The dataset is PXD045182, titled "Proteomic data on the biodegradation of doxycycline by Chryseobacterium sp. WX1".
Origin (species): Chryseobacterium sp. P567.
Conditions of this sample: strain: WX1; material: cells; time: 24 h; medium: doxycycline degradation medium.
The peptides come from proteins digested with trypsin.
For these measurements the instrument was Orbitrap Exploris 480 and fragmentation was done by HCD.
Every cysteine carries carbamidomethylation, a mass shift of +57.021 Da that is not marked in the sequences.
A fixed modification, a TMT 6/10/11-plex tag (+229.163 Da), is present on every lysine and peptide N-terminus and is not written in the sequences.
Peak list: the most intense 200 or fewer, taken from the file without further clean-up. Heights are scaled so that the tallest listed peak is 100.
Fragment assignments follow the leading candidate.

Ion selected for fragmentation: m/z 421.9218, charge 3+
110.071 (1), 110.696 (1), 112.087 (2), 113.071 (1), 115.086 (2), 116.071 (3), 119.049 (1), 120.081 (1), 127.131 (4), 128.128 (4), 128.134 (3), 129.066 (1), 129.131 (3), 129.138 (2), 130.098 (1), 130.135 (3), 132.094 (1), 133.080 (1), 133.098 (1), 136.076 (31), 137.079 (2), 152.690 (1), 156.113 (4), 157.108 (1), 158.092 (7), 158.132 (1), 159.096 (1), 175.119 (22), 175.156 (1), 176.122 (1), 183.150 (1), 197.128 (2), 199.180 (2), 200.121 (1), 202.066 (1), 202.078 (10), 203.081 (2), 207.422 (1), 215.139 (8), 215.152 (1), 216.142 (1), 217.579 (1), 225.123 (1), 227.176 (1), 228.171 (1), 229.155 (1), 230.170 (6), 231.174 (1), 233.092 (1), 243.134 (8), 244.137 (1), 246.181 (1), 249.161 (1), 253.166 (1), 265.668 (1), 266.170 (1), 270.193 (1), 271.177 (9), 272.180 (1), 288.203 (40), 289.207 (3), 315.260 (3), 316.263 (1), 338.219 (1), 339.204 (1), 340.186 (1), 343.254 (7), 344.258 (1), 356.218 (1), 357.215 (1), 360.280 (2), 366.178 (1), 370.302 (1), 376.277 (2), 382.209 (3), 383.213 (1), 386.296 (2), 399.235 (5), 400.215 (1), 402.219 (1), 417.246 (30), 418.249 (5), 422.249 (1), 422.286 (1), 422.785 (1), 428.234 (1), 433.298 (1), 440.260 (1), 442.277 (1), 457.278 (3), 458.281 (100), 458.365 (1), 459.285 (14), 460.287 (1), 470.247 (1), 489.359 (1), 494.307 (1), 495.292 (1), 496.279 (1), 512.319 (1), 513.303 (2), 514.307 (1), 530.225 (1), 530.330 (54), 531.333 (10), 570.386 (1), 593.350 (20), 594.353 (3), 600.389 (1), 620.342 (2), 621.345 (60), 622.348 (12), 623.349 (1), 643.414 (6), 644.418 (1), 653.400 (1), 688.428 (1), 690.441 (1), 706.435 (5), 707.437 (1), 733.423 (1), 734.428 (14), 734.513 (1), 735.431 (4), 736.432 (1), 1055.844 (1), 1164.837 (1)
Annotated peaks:
  175.119 y1 +R
  288.203 y2 +L
  417.246 y3 +E
  530.330 y4 +L
  265.668 y4(2+)
  643.414 y5 +L
  343.254 b1 +I
  458.281 b2 +D
  621.345 b3 +Y
  734.428 b4 +L
  157.108 y1-H2O
  158.092 y1-NH3
  270.193 y2-H2O
  271.177 y2-NH3
  399.235 y3-H2O
  400.215 y3-NH3
  200.121 y3-H2O(2+)
  512.319 y4-H2O
  513.303 y4-NH3
  315.260 a1
  593.350 a3
  706.435 a4
  199.180 int(LL-CO)
  215.139 int(LE-CO)
  225.123 int(LE-H2O)
  227.176 int(LL)
  243.134 int(LE)
  356.218 int(LLE)
  112.087 Imm-R-NH3
  136.076 Imm-Y
  230.170 whole tag
  127.131 reporter ion
  128.128 reporter ion
  128.134 reporter ion
  129.131 reporter ion
  129.138 reporter ion
  130.135 reporter ion
  137.079 Imm-Y 13C
  159.096 y1-NH3 13C
  176.122 y1 13C
  216.142 int(LE-CO) 13C
  231.174 whole tag 13C
  244.137 int(LE) 13C
  266.170 y4(2+) 13C
  272.180 y2-NH3 13C
  289.207 y2 13C
  316.263 a1 13C
  344.258 b1 13C
  418.249 y3 13C
  459.285 b2 13C
  460.287 b2 13C2
  514.307 y4-NH3 13C
  531.333 y4 13C
  594.353 a3 13C
  622.348 b3 13C
  623.349 b3 13C2
  644.418 y5 13C
  707.437 a4 13C
  735.431 b4 13C
  736.432 b4 13C2
ID: IDYLLELR
P(correct): 99%
Other candidates: none
Modifications: only the fixed ones | Formula: C56[13C]4H99N12[15N]O16 | Cleavages seen: 7 of 7 | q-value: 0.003